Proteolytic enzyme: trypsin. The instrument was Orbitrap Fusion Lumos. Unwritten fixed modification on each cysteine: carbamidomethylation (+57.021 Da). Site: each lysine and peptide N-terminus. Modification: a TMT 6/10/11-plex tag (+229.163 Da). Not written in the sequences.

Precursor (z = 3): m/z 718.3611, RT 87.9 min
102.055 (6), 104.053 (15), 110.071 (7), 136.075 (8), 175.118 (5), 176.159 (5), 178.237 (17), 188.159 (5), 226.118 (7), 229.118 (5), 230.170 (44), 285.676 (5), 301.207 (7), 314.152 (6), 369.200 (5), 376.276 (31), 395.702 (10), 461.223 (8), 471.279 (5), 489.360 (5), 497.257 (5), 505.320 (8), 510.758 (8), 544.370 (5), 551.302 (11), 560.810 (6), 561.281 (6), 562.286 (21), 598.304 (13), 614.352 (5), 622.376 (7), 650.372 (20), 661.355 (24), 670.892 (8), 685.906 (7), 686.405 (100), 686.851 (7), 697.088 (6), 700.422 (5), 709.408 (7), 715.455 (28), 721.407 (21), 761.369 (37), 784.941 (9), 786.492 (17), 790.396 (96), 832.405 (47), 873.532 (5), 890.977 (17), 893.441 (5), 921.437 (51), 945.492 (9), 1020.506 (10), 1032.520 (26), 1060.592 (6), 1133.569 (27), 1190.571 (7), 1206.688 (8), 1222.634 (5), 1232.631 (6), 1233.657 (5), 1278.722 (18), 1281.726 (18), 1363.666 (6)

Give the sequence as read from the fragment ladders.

Precursor m/z 718.3611 at 3+ works out to 2152.061 Da neutral mass.

We read the y series from the C-terminus, starting from water plus a proton (19.018):
y1 175.118: +156.100 = R
y3 369.200: +194.082 = a gap consistent with G + H
y4 497.257: +128.057 = Q
y5 598.304: +101.047 = T
y6 761.369: +163.065 = Y
y7 832.405: +71.036 = A
y8 945.492: +113.087 = L/I
y9 1032.520: +87.028 = S
y10 1133.569: +101.049 = T
y11 1232.631: +99.062 = V
y12 1363.666: +131.035 = M
From the end of the y ladder to the whole peptide (MH+): 789.40 = a stretch that the mass alone does not identify

Stepping through the b ions from the N-terminus, beginning from a proton (1.007):
b1 301.207: +300.200 = A with the terminal +229.16
b3 562.286: +261.079 = a gap consistent with C(+57.02) + T, or M(+15.99) + N
b4 661.355: +99.069 = V
b5 790.396: +129.041 = E
b6 921.437: +131.041 = M
b7 1020.506: +99.069 = V

Combined: A[gap 261.079]VEMVTSLAYTQ[gap 194.082]R. These steps give only the mass of each gap. L is written for L/I.

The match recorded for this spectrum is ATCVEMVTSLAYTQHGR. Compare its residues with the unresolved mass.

- TC(cam): calculated 261.078, observed 261.079
- HG: calculated 194.080, observed 194.082
The whole peptide comes to 2152.061 Da, against 2152.061 measured.

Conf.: 0.99
Peak labels:
y1	175.12
y3	369.20
y4	497.26
y5	598.30
y6	761.37
y7	832.41
y8	945.49
y9	1032.52
y10	1133.57
y11	1232.63
y12	1363.67
b1	301.21
b3	562.29
b4	661.36
b5	790.40
b6	921.44
b7	1020.51
b9-H2O	1190.57
a6	893.44
int. VE	229.12
imm. E	102.06
imm. M	104.05
imm. H	110.07
imm. Y	136.08
whole tag	230.17